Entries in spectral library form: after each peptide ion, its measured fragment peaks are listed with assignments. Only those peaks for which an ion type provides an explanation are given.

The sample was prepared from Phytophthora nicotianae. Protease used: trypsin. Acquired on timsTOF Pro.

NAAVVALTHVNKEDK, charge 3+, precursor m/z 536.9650
```text
455.268 [12] b5
498.949 [14] y14+++
618.342 [32] y11-H2O++
633.322 [41] y5
667.867 [17] y12-H2O++
703.894 [20] y13-NH3++
732.393 [62] y6
739.413 [10] y14-NH3++
869.453 [78] y7
953.474 [17] y8-NH3
970.498 [165] y8
1066.572 [15] y9-NH3
1083.599 [86] y9
1137.598 [31] y10-NH3
1154.632 [316] y10
1253.688 [627] y11
1352.762 [672] y12
1405.777 [41] y13-H2O
1423.794 [999] y13
1494.830 [136] y14
```
Probability: 0.99

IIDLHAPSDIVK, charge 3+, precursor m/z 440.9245
```text
342.198 [85] b3
359.268 [90] y3
366.180 [120] internal DLH
413.203 [107] internal PSDI
437.217 [266] internal DLHA
474.292 [49] y4
479.266 [283] internal IDLH
543.320 [45] y5-H2O
561.326 [71] y5
592.343 [89] b5
658.381 [999] y6
711.399 [29] y7-H2O
729.417 [930] y7
866.481 [714] y8
934.496 [39] a9
962.495 [321] b9
979.545 [375] y9
1094.589 [633] y10
1207.668 [852] y11
```
Probability: 0.99